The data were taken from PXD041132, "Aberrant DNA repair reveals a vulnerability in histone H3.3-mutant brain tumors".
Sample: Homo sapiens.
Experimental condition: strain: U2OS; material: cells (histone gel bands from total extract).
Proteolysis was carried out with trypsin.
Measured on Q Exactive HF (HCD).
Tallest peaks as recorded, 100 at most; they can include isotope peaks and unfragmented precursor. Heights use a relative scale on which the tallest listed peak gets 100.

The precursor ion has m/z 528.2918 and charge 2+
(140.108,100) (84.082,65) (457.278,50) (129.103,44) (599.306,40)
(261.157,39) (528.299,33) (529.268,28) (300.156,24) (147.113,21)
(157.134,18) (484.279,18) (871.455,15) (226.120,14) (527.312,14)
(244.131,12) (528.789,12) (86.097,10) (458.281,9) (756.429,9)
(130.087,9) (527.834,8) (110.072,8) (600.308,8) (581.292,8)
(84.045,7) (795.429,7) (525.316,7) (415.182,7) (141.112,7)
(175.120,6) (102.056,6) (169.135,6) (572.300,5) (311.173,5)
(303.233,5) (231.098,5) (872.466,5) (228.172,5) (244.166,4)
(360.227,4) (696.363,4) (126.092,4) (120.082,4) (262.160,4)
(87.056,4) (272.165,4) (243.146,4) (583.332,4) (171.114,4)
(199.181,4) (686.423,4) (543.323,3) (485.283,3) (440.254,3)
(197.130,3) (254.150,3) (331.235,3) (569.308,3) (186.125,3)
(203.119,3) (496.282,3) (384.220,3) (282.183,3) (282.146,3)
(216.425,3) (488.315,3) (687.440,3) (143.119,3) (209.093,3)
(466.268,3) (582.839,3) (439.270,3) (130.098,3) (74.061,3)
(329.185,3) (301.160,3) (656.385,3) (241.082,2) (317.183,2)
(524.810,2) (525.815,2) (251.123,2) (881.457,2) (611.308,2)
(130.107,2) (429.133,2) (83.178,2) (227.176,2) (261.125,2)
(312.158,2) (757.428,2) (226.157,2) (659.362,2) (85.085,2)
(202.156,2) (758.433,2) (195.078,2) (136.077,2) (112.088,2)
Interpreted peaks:
84.082 → imm K-NH3
85.085 → imm K-NH3 isotope
87.056 → imm N
129.103 → y1-H2O
130.087 → y1-NH3
130.107 → y1-H2O isotope
147.113 → y1
157.134 → a1
243.146 → y2-H2O
244.131 → y2-NH3
261.157 → y2
262.160 → y2 isotope
282.146 → b2-H2O
300.156 → b2
301.160 → b2 isotope
311.173 → internal PVN
312.158 → internal DPV
360.227 → y3
415.182 → internal DK[+56.0262]D
439.270 → y4-H2O
440.254 → y4-NH3
457.278 → y4
458.281 → y4 isotope
466.268 → b3-H2O
484.279 → b3
485.283 → b3 isotope
496.282 → internal K[+56.0262]DPV
572.300 → y5
581.292 → b4-H2O
599.306 → b4
600.308 → b4 isotope
696.363 → b5
756.429 → y6
757.428 → y6 isotope
758.433 → y6 2nd isotope
795.429 → b6
871.455 → y7
872.466 → y7 isotope
Peptide: [+56.0262]-KDK[+56.0262]DPVNK [strong]
Modifications: propionylation on the N-terminus and propionylation on K3
Molecular formula: C46H78N12O16
Error: +3.0 ppm
Matched intensity: 54%
Bond coverage: 7 of 7
Neutral mass: 1054.569 Da
Residues whose order the peaks leave open: none